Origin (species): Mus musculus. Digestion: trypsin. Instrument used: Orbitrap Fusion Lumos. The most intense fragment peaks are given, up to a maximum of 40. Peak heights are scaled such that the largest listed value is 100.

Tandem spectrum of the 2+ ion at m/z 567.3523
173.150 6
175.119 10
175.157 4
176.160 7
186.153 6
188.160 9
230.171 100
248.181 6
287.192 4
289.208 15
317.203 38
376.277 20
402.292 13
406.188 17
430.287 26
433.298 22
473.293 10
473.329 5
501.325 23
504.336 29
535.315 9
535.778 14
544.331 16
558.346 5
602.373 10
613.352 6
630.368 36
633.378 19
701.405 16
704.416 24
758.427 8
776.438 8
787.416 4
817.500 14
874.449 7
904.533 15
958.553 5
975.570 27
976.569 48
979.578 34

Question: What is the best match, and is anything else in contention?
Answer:
  (+229.16)-SLAEAGK(+229.16) (0.99)

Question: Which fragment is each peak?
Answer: 376.277 is y1, 433.298 is y2, 504.336 is y3, 633.378 is y4, 704.416 is y5, 817.500 is y6, 317.203 is b1, 430.287 is b2, 501.325 is b3, 630.368 is b4, 701.405 is b5, 758.427 is b6, 289.208 is a1, 402.292 is a2, 473.329 is a3, 602.373 is a4, 558.346 is p-H2O 2+, 230.171 is whole tag

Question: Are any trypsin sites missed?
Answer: The peptide contains none.

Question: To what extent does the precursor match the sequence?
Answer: The calculated m/z is 567.3502, so the error is +3.8 ppm.

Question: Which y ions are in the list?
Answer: y1, y2, y3, y4, y5 and y6.

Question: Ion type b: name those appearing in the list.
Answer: b1, b2, b3, b4, b5 and b6.